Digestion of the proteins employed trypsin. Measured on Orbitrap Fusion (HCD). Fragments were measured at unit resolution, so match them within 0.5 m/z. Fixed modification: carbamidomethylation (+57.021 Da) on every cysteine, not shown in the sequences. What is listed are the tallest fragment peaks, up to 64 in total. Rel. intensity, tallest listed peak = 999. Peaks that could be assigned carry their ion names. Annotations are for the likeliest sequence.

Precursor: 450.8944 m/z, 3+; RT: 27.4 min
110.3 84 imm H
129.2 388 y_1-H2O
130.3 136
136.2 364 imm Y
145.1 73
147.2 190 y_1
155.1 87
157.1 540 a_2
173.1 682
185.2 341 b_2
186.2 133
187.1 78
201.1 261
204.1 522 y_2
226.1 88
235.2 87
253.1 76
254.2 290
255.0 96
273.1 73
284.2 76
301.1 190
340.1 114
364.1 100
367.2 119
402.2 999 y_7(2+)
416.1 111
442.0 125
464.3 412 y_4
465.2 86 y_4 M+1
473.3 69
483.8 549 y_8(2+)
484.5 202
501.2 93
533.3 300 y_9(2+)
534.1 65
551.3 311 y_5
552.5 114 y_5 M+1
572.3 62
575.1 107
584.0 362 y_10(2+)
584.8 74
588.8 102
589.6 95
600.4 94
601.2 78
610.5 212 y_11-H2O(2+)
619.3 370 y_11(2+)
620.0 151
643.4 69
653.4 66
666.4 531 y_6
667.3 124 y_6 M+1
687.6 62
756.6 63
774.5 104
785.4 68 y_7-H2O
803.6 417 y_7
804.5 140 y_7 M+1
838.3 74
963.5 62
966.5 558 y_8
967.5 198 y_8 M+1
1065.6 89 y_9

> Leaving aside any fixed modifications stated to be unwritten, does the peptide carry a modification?
No reportable modification.

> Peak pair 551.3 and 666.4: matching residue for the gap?
Delta = 115.1; match: aspartate (D) (residue mass 115.0).

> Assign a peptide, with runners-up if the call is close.
- IATVYHDSPYGK: 99%